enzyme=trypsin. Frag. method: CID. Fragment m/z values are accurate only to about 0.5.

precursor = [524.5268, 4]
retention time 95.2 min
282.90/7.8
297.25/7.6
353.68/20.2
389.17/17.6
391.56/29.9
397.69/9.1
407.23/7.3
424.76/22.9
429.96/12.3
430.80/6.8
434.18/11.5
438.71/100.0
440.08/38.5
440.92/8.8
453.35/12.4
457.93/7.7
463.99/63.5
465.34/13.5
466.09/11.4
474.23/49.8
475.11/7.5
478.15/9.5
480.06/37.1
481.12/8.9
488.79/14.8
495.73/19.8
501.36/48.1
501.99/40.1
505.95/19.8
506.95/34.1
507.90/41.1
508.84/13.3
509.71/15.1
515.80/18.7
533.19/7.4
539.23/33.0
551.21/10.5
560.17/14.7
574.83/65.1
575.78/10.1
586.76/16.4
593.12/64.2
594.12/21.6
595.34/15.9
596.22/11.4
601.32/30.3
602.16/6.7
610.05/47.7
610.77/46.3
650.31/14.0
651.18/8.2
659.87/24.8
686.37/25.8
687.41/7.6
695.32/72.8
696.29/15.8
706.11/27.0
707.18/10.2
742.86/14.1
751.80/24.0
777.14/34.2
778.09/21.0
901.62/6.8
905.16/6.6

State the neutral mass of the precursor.
Using (m/z − 1.00728) × 4, the mass is 2094.078 Da.

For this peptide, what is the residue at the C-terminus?
K, that is, lysine.

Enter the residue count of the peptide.
20 amino acid residues.

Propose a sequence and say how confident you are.
DEHPLANVAATAQALLDAFK, probability 99%

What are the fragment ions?
* 480.06 = y4
* 593.12 = y5
* 297.25 = y5++
* 706.11 = y6
* 353.68 = y6++
* 488.79 = y9++
* 539.23 = y10++
* 574.83 = y11++
* 610.05 = y12++
* 777.14 = b7
* 438.71 = b8++
* 474.23 = b9++
* 509.71 = b10++
* 560.17 = b11++
* 695.32 = b14++
* 751.80 = b15++
* 901.62 = b18++
* 551.21 = b11-H2O++
* 586.76 = b12-H2O++
* 742.86 = b15-H2O++
* 389.17 = b7++ or y7++
* 659.87 = y13++ or b13++
* 481.12 = y4 13C
* 594.12 = y5 13C
* 707.18 = y6 13C
* 778.09 = b7 13C

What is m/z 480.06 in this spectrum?
m/z 480.06 = y4; the last 4 residues (DAFK), charge 1+.

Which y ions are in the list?
y4, y5, y6, y9, y10, y11 and y12.